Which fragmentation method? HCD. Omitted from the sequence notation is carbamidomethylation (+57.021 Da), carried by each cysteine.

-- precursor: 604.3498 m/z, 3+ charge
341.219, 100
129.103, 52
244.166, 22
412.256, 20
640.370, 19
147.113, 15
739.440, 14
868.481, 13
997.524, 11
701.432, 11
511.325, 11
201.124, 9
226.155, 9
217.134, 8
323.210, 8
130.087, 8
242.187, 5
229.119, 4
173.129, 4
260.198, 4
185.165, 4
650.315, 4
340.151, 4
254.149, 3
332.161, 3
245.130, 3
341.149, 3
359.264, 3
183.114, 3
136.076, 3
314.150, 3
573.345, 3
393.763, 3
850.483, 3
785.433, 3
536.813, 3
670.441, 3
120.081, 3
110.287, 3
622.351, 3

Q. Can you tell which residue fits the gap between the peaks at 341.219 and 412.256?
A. With a residue mass of 71.037, alanine (A) matches the gap of 71.037.

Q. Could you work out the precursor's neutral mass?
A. In daltons, 1810.028, from (m/z − 1.00728) × 3.

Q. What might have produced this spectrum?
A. LKKPFSIEEVEVAPPK
Estimated probability: 0.99

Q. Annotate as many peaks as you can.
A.
* 147.113 = y1
* 244.166 = y2
* 341.219 = y3
* 412.256 = y4
* 511.325 = y5
* 640.370 = y6
* 739.440 = y7
* 868.481 = y8
* 997.524 = y9
* 785.433 = y14(2+)
* 242.187 = b2
* 701.432 = b6
* 129.103 = y1-18
* 130.087 = y1-17
* 226.155 = y2-18
* 323.210 = y3-18
* 173.129 = int SI-28
* 183.114 = int SI-18
* 201.124 = int SI
* 217.134 = int PF-28
* 229.119 = int EV
* 245.130 = int PF
* 314.150 = int PFS-18
* 332.161 = int PFS
* 120.081 = immonium F

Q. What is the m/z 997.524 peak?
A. m/z 997.524, ion y9, the last 9 residues (EEVEVAPPK), charge 1+.